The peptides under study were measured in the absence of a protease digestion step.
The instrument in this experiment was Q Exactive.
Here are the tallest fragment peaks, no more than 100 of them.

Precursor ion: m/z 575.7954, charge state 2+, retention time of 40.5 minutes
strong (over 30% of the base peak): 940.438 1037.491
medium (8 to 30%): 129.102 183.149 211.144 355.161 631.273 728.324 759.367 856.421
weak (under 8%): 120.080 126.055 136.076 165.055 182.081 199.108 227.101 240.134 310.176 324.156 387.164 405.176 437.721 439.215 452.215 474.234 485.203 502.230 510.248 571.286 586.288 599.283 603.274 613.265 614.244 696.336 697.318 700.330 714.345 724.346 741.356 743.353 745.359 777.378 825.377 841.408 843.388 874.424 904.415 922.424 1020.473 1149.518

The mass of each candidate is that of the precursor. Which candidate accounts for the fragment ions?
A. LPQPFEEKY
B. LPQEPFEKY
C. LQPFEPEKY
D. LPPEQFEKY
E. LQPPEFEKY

Option D: LPPEQFEKY.

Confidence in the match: 0.99
Annotated peaks:
- y1 +Y, 182.081
- y2 +K, 310.176
- y3 +E, 439.215
- y4 +F, 586.288
- y5 +Q, 714.345
- y6 +E, 843.388
- y7 +P, 940.438
- y8 +P, 1037.491
- b2 +LP, 211.144
- b7, 841.408
- y5-H2O, 696.336
- y5-NH3, 697.318
- y6-H2O, 825.377
- y7-H2O, 922.424
- y8-NH3, 1020.473
- y8-H2O^2, 510.248
- a2, 183.149
- internal-PE-CO, 199.108
- internal-PE, 227.101
- internal-PPE, 324.156
- internal-PEQ, 355.161
- internal-EQF-H2O, 387.164
- internal-EQF, 405.176
- internal-PPEQ, 452.215
- internal-PEQF, 502.230
- internal-PPEQF, 599.283
- internal-PEQFE, 631.273
- internal-PPEQFE, 728.324
- internal-PEQFEK, 759.367
- Imm-F, 120.080
- Imm-Y, 136.076